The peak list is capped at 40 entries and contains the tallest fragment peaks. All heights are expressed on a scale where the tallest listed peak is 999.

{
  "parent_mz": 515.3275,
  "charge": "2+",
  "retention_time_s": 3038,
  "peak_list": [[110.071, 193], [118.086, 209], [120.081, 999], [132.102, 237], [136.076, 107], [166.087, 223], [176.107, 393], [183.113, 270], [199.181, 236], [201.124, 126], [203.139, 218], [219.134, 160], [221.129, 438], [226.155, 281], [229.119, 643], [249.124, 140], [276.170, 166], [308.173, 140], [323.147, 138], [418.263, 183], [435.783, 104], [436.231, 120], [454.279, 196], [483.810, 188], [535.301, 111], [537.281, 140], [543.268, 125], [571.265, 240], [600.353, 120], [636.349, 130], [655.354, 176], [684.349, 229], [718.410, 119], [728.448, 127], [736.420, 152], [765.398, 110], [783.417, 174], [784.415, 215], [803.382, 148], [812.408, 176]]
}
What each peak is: 120.081 [imm(F)], 132.102 [y1], 203.139 [y2], 226.155 [b2], 600.353 [b5], 728.448 [b6]
Rank 1: KPQVFKVAI
P(correct): 98%
Monoisotopic mass: 1028.6383 Da
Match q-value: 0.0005
From protein: Dipeptidyl peptidase 9 (DPP9, Q86TI2)
Location: 743-751
Protein's organism: Homo sapiens
Neutral mass: 1028.640 Da

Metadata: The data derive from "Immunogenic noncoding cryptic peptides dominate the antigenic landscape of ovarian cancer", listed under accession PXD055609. Biological source: Homo sapiens. Recorded for this sample: clinical group: metastatic ovarian cancer; extract: HLA class I immunopeptidome. There was no protease digestion in this experiment. Which instrument and fragmentation? Orbitrap Eclipse and HCD.